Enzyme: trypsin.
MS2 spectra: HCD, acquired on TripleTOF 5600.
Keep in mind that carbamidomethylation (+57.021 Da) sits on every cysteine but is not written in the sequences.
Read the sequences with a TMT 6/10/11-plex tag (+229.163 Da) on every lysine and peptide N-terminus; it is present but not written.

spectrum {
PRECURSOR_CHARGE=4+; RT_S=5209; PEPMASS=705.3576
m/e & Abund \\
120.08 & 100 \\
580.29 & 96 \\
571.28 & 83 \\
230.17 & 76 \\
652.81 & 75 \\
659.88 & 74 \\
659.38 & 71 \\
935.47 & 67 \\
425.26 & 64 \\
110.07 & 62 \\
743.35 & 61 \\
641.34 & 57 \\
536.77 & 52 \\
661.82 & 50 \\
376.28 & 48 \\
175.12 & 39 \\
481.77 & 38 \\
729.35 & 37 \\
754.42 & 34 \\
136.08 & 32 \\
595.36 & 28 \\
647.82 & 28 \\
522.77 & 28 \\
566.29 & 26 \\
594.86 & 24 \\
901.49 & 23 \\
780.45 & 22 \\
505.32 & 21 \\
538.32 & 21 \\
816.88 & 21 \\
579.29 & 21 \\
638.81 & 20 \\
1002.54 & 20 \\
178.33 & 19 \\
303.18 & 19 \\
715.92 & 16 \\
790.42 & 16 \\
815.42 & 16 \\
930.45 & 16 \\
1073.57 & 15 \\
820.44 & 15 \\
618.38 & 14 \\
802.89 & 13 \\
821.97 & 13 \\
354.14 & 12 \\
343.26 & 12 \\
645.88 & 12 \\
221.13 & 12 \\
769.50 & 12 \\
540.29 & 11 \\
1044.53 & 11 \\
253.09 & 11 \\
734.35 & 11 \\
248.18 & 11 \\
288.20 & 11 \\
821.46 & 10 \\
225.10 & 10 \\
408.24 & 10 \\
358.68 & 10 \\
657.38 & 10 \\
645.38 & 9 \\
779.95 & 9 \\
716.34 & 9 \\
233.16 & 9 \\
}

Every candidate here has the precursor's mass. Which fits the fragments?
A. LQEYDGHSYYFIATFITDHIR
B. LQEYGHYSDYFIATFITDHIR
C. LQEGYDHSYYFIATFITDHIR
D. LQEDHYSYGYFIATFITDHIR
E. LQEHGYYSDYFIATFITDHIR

Choice C (LQEGYDHSYYFIATFITDHIR).

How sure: firm, 99%
Peak identities: H immonium at 110.07, F immonium at 120.08, Y immonium at 136.08, y1 at 175.12, HS internal at 225.10, cleaved tag at 230.17, DH internal at 253.09, y2 at 288.20, b1 at 343.26, TDH internal at 354.14, y3-17 at 408.24, y3 at 425.26, b7^2 at 536.77, y4 at 540.29, b8-18^2 at 571.28, b8^2 at 580.29, y5 at 641.34, b9-18^2 at 652.81, b4 at 657.38, b9^2 at 661.82, b10-18^2 at 734.35, b10^2 at 743.35, y6 at 754.42, b11^2 at 816.88, b5 at 820.44, y7 at 901.49, b6 at 935.47, y8 at 1002.54, y9 at 1073.57